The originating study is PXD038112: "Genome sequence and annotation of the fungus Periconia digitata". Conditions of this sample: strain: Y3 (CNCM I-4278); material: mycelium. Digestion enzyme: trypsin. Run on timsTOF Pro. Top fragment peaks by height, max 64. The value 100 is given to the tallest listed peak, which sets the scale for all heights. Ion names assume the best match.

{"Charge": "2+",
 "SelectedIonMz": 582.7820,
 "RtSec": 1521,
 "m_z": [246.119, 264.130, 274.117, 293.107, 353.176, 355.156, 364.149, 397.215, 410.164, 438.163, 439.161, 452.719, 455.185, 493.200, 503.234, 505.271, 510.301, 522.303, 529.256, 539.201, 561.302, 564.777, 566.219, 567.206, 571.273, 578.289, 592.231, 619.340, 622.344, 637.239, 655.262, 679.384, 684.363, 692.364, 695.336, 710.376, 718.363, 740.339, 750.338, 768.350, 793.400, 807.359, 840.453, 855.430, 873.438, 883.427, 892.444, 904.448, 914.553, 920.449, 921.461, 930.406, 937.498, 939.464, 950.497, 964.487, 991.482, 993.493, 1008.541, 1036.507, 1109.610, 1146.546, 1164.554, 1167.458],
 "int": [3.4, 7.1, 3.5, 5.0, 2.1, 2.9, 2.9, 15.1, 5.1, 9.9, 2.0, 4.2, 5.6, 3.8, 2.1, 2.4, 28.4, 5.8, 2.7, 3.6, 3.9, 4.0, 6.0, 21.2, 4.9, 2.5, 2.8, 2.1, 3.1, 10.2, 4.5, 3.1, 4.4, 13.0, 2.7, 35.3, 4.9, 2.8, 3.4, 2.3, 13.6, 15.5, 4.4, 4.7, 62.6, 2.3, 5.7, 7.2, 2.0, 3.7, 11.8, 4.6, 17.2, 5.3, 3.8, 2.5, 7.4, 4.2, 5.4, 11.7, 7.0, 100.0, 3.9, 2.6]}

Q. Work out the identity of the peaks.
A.
m/z 397.22: y4
m/z 510.30: y5
m/z 710.38: y7
m/z 873.44: y8
m/z 1036.51: y9
m/z 455.19: b3
m/z 655.26: b5
m/z 768.35: b6
m/z 692.36: y7-H2O
m/z 855.43: y8-H2O
m/z 274.12: b2-H2O
m/z 438.16: b3-NH3
m/z 566.22: b4-H2O
m/z 567.21: b4-NH3
m/z 750.34: b6-H2O
m/z 807.36: b7-H2O
m/z 920.45: b8-H2O
m/z 991.48: b9-H2O
m/z 264.13: a2
m/z 1164.55: parent
m/z 364.15: int YEA

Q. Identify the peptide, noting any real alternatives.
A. QYYEAIGLAH (confidence 99%)

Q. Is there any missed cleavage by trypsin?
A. There are none.